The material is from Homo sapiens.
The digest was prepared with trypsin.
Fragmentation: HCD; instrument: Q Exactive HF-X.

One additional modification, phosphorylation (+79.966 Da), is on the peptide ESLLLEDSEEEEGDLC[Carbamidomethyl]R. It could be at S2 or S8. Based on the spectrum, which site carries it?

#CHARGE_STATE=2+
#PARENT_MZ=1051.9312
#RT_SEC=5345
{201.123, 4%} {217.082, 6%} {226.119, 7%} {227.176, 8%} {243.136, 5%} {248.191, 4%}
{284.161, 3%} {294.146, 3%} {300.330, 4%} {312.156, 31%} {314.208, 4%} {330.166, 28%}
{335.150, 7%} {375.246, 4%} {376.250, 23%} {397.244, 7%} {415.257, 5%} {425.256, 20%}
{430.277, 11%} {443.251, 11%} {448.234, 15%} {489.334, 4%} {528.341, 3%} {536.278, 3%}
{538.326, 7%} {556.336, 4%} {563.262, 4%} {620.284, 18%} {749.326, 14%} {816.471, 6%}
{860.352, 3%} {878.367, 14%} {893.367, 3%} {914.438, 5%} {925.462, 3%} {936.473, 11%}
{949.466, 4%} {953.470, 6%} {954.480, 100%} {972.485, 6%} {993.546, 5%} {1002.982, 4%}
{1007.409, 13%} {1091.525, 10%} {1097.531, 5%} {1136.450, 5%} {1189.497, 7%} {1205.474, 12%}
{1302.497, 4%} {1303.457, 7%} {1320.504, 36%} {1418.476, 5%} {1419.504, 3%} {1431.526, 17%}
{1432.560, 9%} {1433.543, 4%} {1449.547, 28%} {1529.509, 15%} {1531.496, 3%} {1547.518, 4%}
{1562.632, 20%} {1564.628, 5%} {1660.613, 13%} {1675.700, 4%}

The location is S8: ESLLLEDS[Phospho]EEEEGDLC[Carbamidomethyl]R. Putting the modification on S8 matches b3 at 330.166, b4 at 443.251 and y13 at 1660.613; putting it on S2 does not.

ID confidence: secure
Peak identities: 201.123 (int SL); 217.082 (b2); 227.176 (int LL); 243.136 (int LE); 312.156 (b3-H2O); 314.208 (int SLL); 330.166 (b3); 335.150 (y2); 415.257 (a4); 443.251 (b4); 448.234 (y3); 528.341 (a5); 538.326 (b5-H2O); 556.336 (b5); 563.262 (y4); 620.284 (y5); 749.326 (y6); 860.352 (y7-H2O); 878.367 (y7); 1007.409 (y8); 1136.450 (y9); 1205.474 (y10-H3PO4); 1303.457 (y10); 1320.504 (y11-H3PO4); 1418.476 (y11); 1449.547 (y12-H3PO4); 1529.509 (y12-H2O); 1547.518 (y12); 1562.632 (y13-H3PO4); 1660.613 (y13); 1675.700 (y14-H3PO4)